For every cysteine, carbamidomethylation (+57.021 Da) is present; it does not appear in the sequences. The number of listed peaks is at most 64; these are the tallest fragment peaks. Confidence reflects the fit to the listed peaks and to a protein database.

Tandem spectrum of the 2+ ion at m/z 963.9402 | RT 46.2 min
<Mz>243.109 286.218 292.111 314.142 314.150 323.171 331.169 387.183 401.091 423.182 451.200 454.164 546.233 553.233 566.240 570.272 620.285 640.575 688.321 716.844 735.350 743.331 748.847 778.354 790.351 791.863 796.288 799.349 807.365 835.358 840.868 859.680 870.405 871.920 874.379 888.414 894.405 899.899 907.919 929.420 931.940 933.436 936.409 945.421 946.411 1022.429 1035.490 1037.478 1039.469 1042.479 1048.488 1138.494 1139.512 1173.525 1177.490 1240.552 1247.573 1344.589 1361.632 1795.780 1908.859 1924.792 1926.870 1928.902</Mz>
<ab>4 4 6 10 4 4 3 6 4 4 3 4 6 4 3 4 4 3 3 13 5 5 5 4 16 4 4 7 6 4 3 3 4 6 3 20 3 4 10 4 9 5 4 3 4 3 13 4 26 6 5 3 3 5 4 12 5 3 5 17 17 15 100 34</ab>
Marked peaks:
prec 1926.870
b10 1039.469
y9 888.414
b18 1795.780
b16++ 790.351
b15++ 716.844
y10 1035.490
b4 314.142
prec-CH4SO++ 931.940
y15++ 807.365
y14++ 743.331
b14 1361.632
y9-H2O 870.405
b6-NH3 553.233
internal PGPA 323.171
b6 570.272
b3 243.109
y5 566.240
b17++ 840.868
b9-H2O 874.379
b14-NH3 1344.589
b10-NH3 1022.429
Rank 1: NAGAQQNAHFPGPAAM[Oxidation]TDI
ID confidence: firm, 99%
Modifications: oxidation on M16; Elemental formula: C81H123N25O28S; Cleavages seen: 11 of 18; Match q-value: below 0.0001; Taxon: Bos taurus; Measured neutral mass: 1925.866 Da

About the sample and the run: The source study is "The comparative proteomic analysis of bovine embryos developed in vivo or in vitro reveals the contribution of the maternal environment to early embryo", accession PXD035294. Source organism: Bos taurus. Conditions of this sample: material: pool of 4 embryos; time: 4-6 cell stage. Digestion enzyme: trypsin. Instrument for these spectra: timsTOF.